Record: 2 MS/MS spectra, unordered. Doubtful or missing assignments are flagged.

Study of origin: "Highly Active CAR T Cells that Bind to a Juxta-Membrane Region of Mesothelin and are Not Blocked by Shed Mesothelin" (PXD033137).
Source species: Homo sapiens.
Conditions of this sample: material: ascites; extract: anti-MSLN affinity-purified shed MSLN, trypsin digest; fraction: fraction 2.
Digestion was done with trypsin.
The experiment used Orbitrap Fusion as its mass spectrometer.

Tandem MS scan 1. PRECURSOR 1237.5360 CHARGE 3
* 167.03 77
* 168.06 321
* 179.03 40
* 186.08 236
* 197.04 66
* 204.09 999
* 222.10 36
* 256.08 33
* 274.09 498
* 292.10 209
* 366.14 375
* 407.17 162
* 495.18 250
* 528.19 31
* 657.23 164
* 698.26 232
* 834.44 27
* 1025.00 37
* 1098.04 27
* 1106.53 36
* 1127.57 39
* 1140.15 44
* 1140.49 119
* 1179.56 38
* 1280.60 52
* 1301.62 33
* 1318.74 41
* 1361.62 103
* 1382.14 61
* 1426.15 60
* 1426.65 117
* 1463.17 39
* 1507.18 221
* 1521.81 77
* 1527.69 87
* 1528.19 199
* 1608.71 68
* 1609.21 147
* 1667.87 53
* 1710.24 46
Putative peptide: no confident match

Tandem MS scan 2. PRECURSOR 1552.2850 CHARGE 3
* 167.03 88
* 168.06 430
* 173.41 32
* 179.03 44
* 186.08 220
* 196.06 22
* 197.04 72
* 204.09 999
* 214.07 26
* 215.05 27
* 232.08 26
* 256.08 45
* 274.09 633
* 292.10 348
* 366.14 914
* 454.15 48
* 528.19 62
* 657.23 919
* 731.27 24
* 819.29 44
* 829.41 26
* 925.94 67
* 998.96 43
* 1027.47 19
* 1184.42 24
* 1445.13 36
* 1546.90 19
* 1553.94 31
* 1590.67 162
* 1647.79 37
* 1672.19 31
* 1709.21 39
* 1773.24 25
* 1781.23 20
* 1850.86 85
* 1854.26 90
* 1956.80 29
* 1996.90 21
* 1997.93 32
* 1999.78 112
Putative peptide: none found